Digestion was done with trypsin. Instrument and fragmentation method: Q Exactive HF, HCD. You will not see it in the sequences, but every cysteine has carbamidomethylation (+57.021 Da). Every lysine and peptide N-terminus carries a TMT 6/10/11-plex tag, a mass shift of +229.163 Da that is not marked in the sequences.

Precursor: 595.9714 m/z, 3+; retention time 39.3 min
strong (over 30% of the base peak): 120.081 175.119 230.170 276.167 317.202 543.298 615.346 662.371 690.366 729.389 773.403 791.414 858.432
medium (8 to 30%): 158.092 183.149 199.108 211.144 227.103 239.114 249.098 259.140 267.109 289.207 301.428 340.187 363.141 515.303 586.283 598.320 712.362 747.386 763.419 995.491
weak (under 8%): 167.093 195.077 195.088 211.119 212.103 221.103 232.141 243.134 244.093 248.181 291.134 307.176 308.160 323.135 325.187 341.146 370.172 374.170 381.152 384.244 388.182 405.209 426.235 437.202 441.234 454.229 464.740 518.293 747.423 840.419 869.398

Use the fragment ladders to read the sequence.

The precursor has m/z 595.9714 and charge 3+, which gives a neutral mass of 1784.892 Da.

The y ions, taken from the C-terminus, build up from water plus a proton (19.018):
y1 175.119: +156.101 = R
y2 276.167: +101.048 = T
y3 405.209: +129.042 = E
y4 518.293: +113.084 = L/I
y5 615.346: +97.053 = P
y6 729.389: +114.043 = N
y7 858.432: +129.043 = E
y8 995.491: +137.059 = H
From: last y ion; to: whole peptide (MH+); difference: 790.41 = a stretch of undetermined residues

Take a proton (1.007) as the start and read the b series from the N-terminus:
b1 317.202: +316.195 = S with the terminal +229.16
b3 543.298: +226.096 = a gap (could be E + P, in either order)
b4 690.366: +147.068 = F
b5 791.414: +101.048 = T

Partial sequence: S(226.096 Da)FTHENPLETR. Any L could be I.

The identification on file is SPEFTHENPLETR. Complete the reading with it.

PE weighs 226.095, for the gap of 226.096.
Peptide mass: 1784.890 Da (calculated).

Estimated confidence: secure
Peak annotations: 120.08 = immonium F, 158.09 = y1-17, 175.12 = y1, 183.15 = int(PL-28), 199.11 = int(PE-28), 211.12 = int(TH-28), 211.14 = int(PL), 212.10 = int(NP), 221.10 = int(TH-18), 227.10 = int(PE), 230.17 = whole tag, 239.11 = int(TH), 243.13 = int(LE), 244.09 = int(EN), 249.10 = int(HE-18), 259.14 = y2-17, 267.11 = int(HE), 276.17 = y2, 289.21 = a1, 317.20 = b1, 323.14 = int(ENP-18), 325.19 = int(NPL), 340.19 = int(PLE), 341.15 = int(ENP), 363.14 = int(HEN-18), 374.17 = int(PEF), 381.15 = int(HEN), 388.18 = y3-17, 405.21 = y3, 441.23 = int(PLET), 454.23 = int(ENPL), 464.74 = b6(2+), 515.30 = a3, 518.29 = y4, 543.30 = b3, 586.28 = b8(2+), 598.32 = y5-17, 615.35 = y5, 662.37 = a4, 690.37 = b4, 712.36 = y6-17, 729.39 = y6, 763.42 = a5, 773.40 = b5-18, 791.41 = b5, 840.42 = y7-18, 858.43 = y7, 995.49 = y8